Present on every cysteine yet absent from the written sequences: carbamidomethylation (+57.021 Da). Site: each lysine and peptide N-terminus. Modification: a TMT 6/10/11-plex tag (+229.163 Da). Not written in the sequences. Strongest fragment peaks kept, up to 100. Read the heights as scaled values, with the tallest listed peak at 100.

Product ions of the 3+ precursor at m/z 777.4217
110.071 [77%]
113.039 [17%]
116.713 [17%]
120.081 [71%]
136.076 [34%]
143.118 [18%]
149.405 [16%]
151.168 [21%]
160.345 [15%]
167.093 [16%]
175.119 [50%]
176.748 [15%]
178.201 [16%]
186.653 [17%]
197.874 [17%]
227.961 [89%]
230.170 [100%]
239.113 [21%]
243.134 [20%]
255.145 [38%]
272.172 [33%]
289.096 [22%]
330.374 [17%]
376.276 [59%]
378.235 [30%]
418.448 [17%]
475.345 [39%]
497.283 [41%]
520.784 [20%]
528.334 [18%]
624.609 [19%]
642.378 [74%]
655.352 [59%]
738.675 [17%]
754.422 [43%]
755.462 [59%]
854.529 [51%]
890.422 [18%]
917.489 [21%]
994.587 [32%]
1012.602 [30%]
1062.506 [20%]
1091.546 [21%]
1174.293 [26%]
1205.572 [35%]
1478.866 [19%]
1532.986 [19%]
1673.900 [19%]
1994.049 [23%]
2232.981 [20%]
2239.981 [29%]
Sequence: AQVNLVGTICQYVSAPQPR - very high
Monoisotopic mass: 2329.2415 Da
Mass error: +0.7 ppm
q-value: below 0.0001
Protein match: GILT-like protein 1 (GILT1, Q95RA9)
Measured neutral mass: 2329.243 Da
Order not fixed by the main ion series: A1-V3, G7-T8, C10-Q11, S14-A15, P16-Q17
Fragment matches:
| m/z | ion |
|---|---|
| 230.170 | cleaved tag |
| 642.378 | b4 |
| 755.462 | b5 |
| 655.352 | y6 |
| 854.529 | b6 |
| 175.119 | y1 |
| 754.422 | y7 |
| 497.283 | y4 |
| 255.145 | y2-NH3 |
| 1205.572 | y10 |
| 136.076 | imm Y |
| 272.172 | y2 |
| 994.587 | b8-H2O |
| 1012.602 | b8 |
| 917.489 | y8 |
| 528.334 | b3 |

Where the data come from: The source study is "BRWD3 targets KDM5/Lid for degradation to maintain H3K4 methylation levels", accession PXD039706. The sample originates from Drosophila melanogaster. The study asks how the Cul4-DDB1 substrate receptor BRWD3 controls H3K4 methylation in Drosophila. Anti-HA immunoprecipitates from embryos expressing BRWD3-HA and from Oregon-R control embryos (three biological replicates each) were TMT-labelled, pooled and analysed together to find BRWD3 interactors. Recorded for this sample: material: embryos; time: 18-24 h after egg laying; extract: anti-HA immunoprecipitation; mixed conditions: BRWD3-HA IP and Oregon-R control IP, 3 replicates each. Digestion was done with trypsin. MS2 spectra: HCD, acquired on Orbitrap Fusion.